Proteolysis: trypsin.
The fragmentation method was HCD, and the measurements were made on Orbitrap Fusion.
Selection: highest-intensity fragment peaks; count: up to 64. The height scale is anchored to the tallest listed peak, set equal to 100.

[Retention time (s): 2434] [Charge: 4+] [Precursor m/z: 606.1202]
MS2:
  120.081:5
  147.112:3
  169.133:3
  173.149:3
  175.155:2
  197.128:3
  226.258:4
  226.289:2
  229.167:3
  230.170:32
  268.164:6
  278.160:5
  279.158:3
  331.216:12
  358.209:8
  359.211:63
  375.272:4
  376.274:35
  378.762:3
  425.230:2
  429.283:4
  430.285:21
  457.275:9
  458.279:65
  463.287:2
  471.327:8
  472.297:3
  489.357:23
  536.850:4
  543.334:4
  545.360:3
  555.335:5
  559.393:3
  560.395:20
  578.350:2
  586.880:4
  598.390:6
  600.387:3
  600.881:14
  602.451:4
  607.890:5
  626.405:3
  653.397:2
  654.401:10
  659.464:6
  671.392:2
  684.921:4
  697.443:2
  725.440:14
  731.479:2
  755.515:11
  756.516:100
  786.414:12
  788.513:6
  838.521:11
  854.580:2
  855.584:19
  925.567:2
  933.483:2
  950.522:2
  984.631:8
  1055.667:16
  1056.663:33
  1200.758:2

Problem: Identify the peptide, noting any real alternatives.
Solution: [+229.1629]-K[+229.1629]LLQMQPAQHGEIIK[+229.1629], near certain

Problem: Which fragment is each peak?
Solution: 376.274 y1 | 230.170 tag ion | 489.357 y2 | 1055.667 b5-NH3 | 600.881 b6++ | 471.327 b4++ | 788.513 y5 | 536.850 b5++ | 684.921 b8++ | 602.451 y3 | 731.479 y4 | 463.287 y6++ | 925.567 y6 | 1200.758 b6

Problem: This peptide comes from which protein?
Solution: AP-3 complex subunit beta-1 (AP3B1, O00203), residues 467 to 481; it is shared, with other genes numbering 1.

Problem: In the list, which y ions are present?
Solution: y1, y2, y3, y4, y5 and y6.